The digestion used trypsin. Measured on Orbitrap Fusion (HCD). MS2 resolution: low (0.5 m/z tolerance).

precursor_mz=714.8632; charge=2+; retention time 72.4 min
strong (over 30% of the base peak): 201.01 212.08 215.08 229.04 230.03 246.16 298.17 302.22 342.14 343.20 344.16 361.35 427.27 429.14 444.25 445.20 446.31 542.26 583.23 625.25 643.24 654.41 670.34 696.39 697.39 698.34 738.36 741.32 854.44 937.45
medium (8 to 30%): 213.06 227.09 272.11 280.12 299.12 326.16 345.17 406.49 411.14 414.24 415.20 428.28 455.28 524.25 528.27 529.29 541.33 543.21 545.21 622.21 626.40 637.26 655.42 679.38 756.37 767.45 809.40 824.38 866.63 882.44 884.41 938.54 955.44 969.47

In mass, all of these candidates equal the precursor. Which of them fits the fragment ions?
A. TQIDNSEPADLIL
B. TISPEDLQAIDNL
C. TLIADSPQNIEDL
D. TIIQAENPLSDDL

Choose B, TISPEDLQAIDNL. Matching the b and y ions to the spectrum gives 2 for A, 10 for B, 2 for C and 1 for D.

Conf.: 99%
Marked peaks:
- b2, 215.08
- y2, 246.16
- b3, 302.22
- y3, 361.35
- b5, 528.27
- y5, 545.21
- b6, 643.24
- b7, 756.37
- b8, 884.41
- b9, 955.44